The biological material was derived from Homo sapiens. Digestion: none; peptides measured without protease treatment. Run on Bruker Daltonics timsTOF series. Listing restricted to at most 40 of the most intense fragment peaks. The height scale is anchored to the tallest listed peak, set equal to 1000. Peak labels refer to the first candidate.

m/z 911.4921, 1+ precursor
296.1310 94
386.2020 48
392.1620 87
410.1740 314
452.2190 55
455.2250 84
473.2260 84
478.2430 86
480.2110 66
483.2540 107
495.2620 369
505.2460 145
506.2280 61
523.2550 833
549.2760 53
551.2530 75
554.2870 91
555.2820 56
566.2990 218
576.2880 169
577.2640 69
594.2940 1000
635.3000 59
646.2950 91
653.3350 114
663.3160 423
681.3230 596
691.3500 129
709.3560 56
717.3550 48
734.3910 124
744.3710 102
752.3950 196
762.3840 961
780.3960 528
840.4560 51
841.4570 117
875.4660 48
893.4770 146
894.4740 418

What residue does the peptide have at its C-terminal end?
The residue is leucine or isoleucine (L/I).

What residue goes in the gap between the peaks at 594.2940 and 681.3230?
Delta = 87.0290; match: serine (S) (residue mass 87.0320).

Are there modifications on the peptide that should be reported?
Nope.

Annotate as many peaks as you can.
m/z 296.1310: b3
m/z 386.2020: SNLA internal
m/z 392.1620: b4-H2O
m/z 410.1740: b4
m/z 452.2190: HSNL internal
m/z 495.2620: a5
m/z 505.2460: b5-H2O
m/z 506.2280: b5-NH3
m/z 523.2550: b5
m/z 566.2990: a6
m/z 576.2880: b6-H2O
m/z 577.2640: b6-NH3
m/z 594.2940: b6
m/z 653.3350: a7
m/z 663.3160: b7-H2O
m/z 681.3230: b7
m/z 752.3950: a8
m/z 762.3840: b8-H2O
m/z 780.3960: b8
m/z 840.4560: y8
m/z 893.4770: prec-H2O
m/z 894.4740: prec-NH3

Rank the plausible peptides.
AHSNLASVL (very strong, 99%)

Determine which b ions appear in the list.
b3, b4, b5, b6, b7 and b8.

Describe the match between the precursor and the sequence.
Since the calculated m/z is 911.4945, the error works out to -2.6 ppm.

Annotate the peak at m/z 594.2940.
m/z 594.2940 = b6; the first 6 residues (AHSNLA), charge 1+.

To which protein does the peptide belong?
UDP-N-acetylglucosamine--peptide N-acetylglucosaminyltransferase 110 kDa subunit (OGT, O15294), residues 363 to 371.